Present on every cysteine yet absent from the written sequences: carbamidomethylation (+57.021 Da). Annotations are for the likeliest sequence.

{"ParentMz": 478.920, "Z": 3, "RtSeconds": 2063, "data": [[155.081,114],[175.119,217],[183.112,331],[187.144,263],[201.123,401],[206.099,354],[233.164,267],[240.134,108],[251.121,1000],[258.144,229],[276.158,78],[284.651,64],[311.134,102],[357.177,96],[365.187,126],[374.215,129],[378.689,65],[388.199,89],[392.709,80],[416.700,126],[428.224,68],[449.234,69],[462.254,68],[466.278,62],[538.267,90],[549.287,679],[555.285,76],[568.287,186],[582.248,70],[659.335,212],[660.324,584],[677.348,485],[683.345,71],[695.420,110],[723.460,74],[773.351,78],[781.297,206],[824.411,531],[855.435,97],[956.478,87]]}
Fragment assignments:
y1 +R: 175.119
y3 +AQ: 374.215
y5 +GH: 568.287
y5^2: 284.651
y8 +SSL: 855.435
y8^2: 428.224
y9 +T: 956.478
y10^3 +H: 365.187
b4^2: 240.134
y10-H2O^2: 538.267
a2: 201.123
Interpretation: DLIHTSSLGHAQR [0.90]
PTMs: none
Chemical formula: C60H99N21O20
Share of listed intensity explained: 19%
Bond coverage: 6 of 12
Precursor neutral mass: 1433.738 Da

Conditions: Species of origin: Salmo salar. Conditions of this sample: material: blood plasma. Protease: trypsin. Instrument = Q Exactive.